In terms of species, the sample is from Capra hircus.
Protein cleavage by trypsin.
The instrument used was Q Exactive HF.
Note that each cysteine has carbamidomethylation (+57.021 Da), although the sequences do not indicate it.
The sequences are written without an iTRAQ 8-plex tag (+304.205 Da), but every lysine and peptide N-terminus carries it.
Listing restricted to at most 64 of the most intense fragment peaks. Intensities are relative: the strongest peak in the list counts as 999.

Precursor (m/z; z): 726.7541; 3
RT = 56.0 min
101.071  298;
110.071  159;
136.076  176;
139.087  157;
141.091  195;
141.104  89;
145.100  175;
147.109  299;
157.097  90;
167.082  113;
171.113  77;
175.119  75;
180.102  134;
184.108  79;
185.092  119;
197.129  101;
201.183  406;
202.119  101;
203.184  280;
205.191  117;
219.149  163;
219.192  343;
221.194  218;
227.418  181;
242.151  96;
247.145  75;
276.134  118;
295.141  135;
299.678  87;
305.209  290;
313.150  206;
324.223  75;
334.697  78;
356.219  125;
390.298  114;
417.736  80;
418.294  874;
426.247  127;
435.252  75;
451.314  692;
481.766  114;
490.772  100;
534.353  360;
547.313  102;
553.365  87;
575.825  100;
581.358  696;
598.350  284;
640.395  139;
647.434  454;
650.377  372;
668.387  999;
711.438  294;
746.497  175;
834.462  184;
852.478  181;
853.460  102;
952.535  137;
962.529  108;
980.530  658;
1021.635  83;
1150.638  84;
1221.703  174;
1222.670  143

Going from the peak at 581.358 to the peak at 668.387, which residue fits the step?
Spacing 87.029 -> serine (S), residue mass 87.032.

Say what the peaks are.
668.387 [b3], 418.294 [b1], 581.358 [b2], 451.314 [y1], 980.530 [b6], 647.434 [y3-CH4SO], 650.377 [b3-H2O], 534.353 [y2-CH4SO], 101.071 [Imm-Q], 711.438 [y3], 305.209 [tag ion], 598.350 [y2], 313.150 [internal PSQ], 834.462 [b5-H2O], 852.478 [b5], 136.076 [Imm-Y], 219.149 [internal FV-CO], 640.395 [a3], 952.535 [a6], 295.141 [internal PSQ-H2O], 356.219 [y3 2+], 185.092 [internal SP], 276.134 [internal GAF], 390.298 [a1], 167.082 [internal SP-H2O], 962.529 [b6-H2O], 242.151 [internal QI], 157.097 [internal SP-CO], 299.678 [y2 2+], 553.365 [a2], 1150.638 [b8], 1021.635 [y7-CH4SO], 171.113 [internal IG], 324.223 [y3-CH4SO 2+], 247.145 [internal FV]

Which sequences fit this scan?
LYSPSQIGAFVLM(ox)K
Assignment confidence: 99%

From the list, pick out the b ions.
b1, b2, b3, b5, b6 and b8.

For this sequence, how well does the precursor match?
The calculated m/z is 726.7533, so the error is +1.1 ppm.